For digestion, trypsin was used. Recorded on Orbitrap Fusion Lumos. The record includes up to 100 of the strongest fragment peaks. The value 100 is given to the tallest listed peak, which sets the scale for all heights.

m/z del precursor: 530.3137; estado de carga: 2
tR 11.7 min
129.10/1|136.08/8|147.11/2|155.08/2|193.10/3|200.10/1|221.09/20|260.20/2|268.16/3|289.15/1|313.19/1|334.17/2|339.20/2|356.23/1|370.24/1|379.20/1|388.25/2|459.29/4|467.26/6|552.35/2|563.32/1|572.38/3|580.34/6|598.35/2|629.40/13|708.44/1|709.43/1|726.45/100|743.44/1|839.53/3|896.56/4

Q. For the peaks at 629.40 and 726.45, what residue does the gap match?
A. Here the gap is 97.05, a match for proline (P) with its residue mass of 97.05.

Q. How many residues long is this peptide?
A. Its length is 10 residues.

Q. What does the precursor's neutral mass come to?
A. In daltons, 1058.613, from (m/z − 1.00728) × 2.

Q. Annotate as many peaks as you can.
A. y1 +K at 147.11, y2 +L at 260.20, y3 +Q at 388.25, y4 +A at 459.29, y5 +L at 572.38, y6 +G at 629.40, y7 +P at 726.45, y8 +L at 839.53, y9 +G at 896.56, b2 +YG at 221.09, b3 +L at 334.17, y1-H2O at 129.10, y3-H2O at 370.24, y7-NH3 at 709.43, a2 at 193.10, internal-PG at 155.08, internal-AQ at 200.10, internal-GLP at 268.16, internal-LAQ at 313.19, internal-PGLA at 339.20, internal-PGLAQ at 467.26, internal-PGLAQL at 580.34, immonium Y at 136.08

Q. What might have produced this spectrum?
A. YGLPGLAQLK (0.99)

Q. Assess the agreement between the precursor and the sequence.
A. Referenced to the computed m/z of 530.3135, the error is +0.4 ppm.